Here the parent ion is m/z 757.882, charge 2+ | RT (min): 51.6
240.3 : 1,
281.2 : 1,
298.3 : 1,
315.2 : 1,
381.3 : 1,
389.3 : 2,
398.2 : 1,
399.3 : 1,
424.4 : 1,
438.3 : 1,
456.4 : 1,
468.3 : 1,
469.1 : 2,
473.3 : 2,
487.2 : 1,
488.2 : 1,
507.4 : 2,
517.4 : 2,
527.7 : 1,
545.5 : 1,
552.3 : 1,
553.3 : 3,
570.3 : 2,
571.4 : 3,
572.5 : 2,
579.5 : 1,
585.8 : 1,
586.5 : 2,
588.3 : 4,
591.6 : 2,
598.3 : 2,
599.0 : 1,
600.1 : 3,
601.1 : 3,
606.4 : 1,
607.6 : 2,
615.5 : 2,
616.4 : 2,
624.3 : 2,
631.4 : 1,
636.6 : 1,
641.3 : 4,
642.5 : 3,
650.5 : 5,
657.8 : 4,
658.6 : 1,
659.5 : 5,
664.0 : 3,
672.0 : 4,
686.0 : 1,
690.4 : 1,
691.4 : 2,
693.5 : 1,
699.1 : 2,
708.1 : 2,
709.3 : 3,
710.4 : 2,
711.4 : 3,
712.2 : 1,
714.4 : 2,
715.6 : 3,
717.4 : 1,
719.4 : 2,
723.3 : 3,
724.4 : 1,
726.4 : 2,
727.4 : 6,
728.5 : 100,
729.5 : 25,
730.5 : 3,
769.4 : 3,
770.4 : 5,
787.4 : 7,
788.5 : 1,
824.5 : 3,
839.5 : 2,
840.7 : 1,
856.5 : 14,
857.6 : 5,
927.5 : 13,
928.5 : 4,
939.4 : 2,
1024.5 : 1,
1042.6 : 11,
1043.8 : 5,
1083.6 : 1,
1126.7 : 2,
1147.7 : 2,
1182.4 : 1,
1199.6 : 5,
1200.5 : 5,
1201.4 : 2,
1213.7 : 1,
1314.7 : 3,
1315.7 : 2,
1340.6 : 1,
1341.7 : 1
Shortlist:
#1 (carb)-TAEKDAQPNQTLR: 50%
#2 TAEK(carb)DAQPNQTLR: 35%
Measured neutral mass: 1513.749 Da
Interpreted peaks (top candidate): 389.3 y3; 570.3 b5-H2O; 571.4 b5-NH3; 588.3 b5; 641.3 b6-H2O; 650.5 y11 2+; 711.4 y6-NH3; 728.5 y6; 729.5 y6 13C; 769.4 b7-H2O; 770.4 b7-NH3; 787.4 b7; 788.5 b7 13C; 839.5 y7-NH3; 856.5 y7; 857.6 y7 13C; 927.5 y8; 928.5 y8 13C; 1042.6 y9; 1199.6 a11

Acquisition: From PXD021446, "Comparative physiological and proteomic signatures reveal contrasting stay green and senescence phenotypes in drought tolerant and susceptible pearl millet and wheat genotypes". The study covers Triticum aestivum and [Pennisetum] glaucum subsp. monodii. The sample: extract: total protein, SDS-PAGE pre-fractionated, in-gel tryptic digest. Protease: trypsin. Run on LTQ Orbitrap Elite, fragmented with CID. Fragments were measured at unit resolution, so match them within 0.5 m/z.